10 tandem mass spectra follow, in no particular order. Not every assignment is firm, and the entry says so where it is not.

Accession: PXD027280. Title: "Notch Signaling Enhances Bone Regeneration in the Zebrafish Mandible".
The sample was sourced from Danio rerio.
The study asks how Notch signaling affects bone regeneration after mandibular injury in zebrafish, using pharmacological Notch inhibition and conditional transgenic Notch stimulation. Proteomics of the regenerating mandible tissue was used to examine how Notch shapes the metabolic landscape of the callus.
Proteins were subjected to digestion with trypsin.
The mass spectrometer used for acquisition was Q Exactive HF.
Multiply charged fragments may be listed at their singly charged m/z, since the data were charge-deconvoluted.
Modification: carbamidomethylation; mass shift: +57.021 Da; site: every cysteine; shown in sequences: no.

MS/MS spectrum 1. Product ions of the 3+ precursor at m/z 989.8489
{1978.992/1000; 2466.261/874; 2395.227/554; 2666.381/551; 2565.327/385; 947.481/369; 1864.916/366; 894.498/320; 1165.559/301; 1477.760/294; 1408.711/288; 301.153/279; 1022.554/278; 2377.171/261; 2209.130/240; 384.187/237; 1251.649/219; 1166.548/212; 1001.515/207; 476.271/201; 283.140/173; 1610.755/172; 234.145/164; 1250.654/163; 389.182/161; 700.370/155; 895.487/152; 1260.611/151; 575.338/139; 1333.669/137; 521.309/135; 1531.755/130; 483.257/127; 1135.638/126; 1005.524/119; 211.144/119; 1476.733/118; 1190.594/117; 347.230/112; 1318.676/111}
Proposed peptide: NSVTVAWSRPIYDGGLDIQGYVVEISK isolated at M+1 - very strong, 99%
PTMs: none
Molecular formula: C134H208N34O42
Matched intensity: 56%
From protein: Titin isoform X1 (ttn.2, A0AC58GHF7)
Assignments:
internal PI	211.144
y2	234.145
b3-H2O	283.140
b3	301.153
y3	347.230
b4-H2O	384.187
y4	476.271
b5-H2O	483.257
y5	575.338
y8	894.498
b9	1001.515
y9-NH3	1005.524
y9	1022.554
y10	1135.638
y11	1250.654
y11 13C	1251.649
y24++	1333.669
y20	2209.130
y21	2395.227
y22	2466.261
y23	2565.327
y24	2666.381

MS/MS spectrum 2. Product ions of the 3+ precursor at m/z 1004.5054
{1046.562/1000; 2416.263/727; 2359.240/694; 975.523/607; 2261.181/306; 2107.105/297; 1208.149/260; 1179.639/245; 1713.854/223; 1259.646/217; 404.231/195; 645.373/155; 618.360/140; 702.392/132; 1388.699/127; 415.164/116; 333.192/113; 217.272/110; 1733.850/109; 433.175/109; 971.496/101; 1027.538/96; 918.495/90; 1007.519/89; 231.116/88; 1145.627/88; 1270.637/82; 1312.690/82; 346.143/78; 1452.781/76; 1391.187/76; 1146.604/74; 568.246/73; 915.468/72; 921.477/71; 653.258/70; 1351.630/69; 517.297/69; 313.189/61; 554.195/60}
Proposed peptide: MVDSYGPPGPPAKPEVENVAGNSVTIAWK isolated at M+1 - very strong, 99%
PTMs: none
Molecular formula: C135H208N34O42S
Matched intensity: 58%
From protein: Titin isoform X1 (ttn.1, A0AC58GHJ4)
Assignments:
b2	231.116
y2	333.192
b3	346.143
y3	404.231
b4-H2O	415.164
b4	433.175
y5	618.360
b6	653.258
y8	918.495
y17++	921.477
y9	975.523
y10	1046.562
y11	1145.627
y23++	1179.639
y24++	1208.149
y13	1388.699
y16	1713.854
b17-H2O	1733.850
y20	2107.105
y22	2261.181

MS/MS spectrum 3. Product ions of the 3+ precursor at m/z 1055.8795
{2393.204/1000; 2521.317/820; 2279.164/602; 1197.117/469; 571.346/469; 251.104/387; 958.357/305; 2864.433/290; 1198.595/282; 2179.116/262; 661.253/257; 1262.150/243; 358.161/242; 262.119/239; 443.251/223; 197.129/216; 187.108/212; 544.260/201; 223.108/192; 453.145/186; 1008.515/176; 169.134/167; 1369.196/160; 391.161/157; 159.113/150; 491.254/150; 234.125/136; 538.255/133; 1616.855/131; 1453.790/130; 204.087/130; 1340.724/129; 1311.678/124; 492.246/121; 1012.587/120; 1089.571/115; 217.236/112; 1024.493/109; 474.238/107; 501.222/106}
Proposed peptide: SVIEDVKNTYTTALLAYTFSLARDTNTR isolated at M+2 - strong, 90%
PTMs: none
Molecular formula: C139H223N37O47
Matched intensity: 45%
Assignments:
a2	159.113
b2	187.108
internal IED	358.161
y4-NH3	474.238
y4	491.254
b5	544.260
y19++	1089.571
y21++	1197.117
y20	2279.164
y21	2393.204
y22	2521.317
y25	2864.433

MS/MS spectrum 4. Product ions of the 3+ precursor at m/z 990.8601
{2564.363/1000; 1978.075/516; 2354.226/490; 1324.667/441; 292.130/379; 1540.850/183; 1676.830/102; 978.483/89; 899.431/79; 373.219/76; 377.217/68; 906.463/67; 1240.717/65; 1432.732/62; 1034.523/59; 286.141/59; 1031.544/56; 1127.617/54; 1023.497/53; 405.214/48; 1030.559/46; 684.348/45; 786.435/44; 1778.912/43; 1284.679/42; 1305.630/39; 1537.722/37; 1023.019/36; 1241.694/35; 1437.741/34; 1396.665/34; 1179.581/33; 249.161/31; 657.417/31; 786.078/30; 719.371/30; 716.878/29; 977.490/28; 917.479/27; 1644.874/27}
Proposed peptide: AGYIPIPVIHEGAGGVLPSQLSQSSHPTR isolated at M+2 - strong, 90%
PTMs: none
Molecular formula: C132H210N38O40
Matched intensity: 60%
From protein: BAG family molecular chaperone regulator 3 (bag3, A0A8M1N1F2)
Assignments:
b3	292.130
y3	373.219
a4	377.217
b4	405.214
y6	684.348
b15++	716.878
y13++	719.371
y8	899.431
y20++	1023.019
y12	1324.667
y13	1437.741
y18	1778.912
y23	2354.226
y25	2564.363

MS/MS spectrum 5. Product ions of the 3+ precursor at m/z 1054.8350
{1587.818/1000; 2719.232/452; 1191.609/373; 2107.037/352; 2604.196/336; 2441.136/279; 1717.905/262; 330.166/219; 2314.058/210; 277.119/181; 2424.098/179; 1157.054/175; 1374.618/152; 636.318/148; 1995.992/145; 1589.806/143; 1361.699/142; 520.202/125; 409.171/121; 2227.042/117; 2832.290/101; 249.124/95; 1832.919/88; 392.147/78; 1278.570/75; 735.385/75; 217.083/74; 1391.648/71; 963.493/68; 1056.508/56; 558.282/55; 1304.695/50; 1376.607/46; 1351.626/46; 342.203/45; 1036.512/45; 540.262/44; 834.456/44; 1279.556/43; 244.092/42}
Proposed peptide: TDILDYQSDDYDSNLCSGRPVSGLTTLR isolated at M+1 - strong, 90%
PTMs: only the fixed ones
Molecular formula: C132H209N37O51S
Matched intensity: 39%
From protein: Proteoglycan 4b isoform X1 (prg4b, A0AC58I2W8)
Assignments:
b2	217.083
b3	330.166
internal DIL	342.203
b5-H2O	540.262
b5	558.282
y21++	1157.054
y16	1717.905
y17	1832.919
y18	1995.992
y22-NH3	2424.098
y22	2441.136
y23	2604.196
y24	2719.232
y25	2832.290

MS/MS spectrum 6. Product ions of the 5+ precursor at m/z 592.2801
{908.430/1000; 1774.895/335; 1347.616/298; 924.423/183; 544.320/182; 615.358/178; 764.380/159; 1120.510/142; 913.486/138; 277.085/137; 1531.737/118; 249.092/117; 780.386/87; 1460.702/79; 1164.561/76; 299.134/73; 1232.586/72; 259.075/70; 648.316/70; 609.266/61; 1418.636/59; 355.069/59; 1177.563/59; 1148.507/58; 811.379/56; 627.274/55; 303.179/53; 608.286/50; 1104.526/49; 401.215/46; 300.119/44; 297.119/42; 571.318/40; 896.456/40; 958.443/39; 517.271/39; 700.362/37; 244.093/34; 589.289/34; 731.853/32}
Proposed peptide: GPSGSP(ox)GAP(ox)GAQGLQGHAGEP(ox)GEP(ox)GQAGAIGAR - very weak, 35%
Assignments:
b4	299.134
internal GEP(ox)	300.119
y3	303.179
y6	544.320
b8-H2O	609.266
y7	615.358
b8	627.274
y10-NH3	896.456
y10	913.486
b22++	958.443
b31-H2O++	1347.616

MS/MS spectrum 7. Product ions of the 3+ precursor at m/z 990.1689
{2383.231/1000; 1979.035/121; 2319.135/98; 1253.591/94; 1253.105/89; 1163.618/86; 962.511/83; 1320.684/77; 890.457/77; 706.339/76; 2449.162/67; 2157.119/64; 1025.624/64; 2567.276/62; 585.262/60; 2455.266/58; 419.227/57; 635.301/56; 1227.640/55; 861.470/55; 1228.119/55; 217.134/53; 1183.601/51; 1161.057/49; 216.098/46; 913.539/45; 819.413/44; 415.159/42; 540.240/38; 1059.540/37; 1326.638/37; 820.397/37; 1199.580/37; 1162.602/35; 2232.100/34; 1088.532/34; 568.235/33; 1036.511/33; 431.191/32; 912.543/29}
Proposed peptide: VANDNAPEYALRPAFLSTFALATDQGSK isolated at M+1 - strong, 90%
PTMs: none
Molecular formula: C132H203N35O43
Matched intensity: 53%
From protein: Ragulator complex protein LAMTOR3 (lamtor3, Q503S6)
Assignments:
internal ANDN	415.159
y4	419.227
b6-NH3	568.235
b6	585.262
y6	635.301
y7	706.339
y8	819.413
y9	890.457
y22-NH3++	1183.601
y23++	1227.640
y13-H2O	1320.684
y20	2157.119
y22	2383.231

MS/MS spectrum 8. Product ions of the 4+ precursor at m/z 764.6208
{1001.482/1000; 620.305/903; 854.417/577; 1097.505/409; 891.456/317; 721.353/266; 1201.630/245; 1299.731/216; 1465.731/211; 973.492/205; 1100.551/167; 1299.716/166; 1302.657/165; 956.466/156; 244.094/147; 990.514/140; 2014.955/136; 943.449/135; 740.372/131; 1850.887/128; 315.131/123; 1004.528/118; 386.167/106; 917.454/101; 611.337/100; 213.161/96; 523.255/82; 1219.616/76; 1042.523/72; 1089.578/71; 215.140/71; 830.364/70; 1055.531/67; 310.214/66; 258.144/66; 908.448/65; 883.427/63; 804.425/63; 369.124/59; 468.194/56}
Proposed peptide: no reliable match

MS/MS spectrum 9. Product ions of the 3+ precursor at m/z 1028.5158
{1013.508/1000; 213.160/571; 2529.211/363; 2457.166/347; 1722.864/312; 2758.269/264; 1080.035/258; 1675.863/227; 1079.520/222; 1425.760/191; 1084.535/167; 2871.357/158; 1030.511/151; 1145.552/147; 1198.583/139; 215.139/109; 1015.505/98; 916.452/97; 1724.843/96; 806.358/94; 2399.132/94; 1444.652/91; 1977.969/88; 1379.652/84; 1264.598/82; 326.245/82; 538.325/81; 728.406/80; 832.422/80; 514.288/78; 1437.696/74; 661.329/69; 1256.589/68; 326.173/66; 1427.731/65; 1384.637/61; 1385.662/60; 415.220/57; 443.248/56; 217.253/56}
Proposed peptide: VIITEAGNQPNSHPIQWNAPPSAHITQY - strong, 90%
PTMs: none
Molecular formula: C138H207N39O42
Precursor error: -0.2 ppm
Matched intensity: 60%
From protein: Fibronectin (fn1b, A2CEW3)
Assignments:
b2	213.160
internal IT	215.139
b3	326.245
internal ITEA	415.220
b5-H2O	538.325
y5	661.329
y8	916.452
y9	1013.508
y19++	1079.520
y10	1084.535
y11	1198.583
y23++	1264.598
y25++	1379.652
y12	1384.637
y15	1722.864
y22	2457.166
y25	2758.269
y26	2871.357

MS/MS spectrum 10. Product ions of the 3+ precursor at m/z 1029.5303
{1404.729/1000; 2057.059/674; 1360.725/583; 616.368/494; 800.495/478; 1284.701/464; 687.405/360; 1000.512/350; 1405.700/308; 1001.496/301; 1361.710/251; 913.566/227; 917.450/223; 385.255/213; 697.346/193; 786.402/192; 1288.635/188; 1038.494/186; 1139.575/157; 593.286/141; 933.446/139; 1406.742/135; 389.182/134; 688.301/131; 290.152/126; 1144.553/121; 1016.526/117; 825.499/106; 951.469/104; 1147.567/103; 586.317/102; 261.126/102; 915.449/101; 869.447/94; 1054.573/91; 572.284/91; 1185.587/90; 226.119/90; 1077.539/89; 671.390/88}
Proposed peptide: FPTHTIM(ox)AGNVVTGEMVEELILAGADIIK isolated at M+1 - very weak, 30%; alternatively FP(ox)THTIMAGNVVTGEMVEELILAGADIIK isolated at M+1 - very weak, 15%; alternatively FPTHTIM(ox)AGN(deam)VVTGEMVEELILAGADIIK - very weak, 10%
Assignments, taking the likeliest candidate:
b11++	593.286
y6	616.368
y7	687.405
y8	800.495
y9	913.566
b8	915.449
b11	1185.587
y26-H2O++	1361.710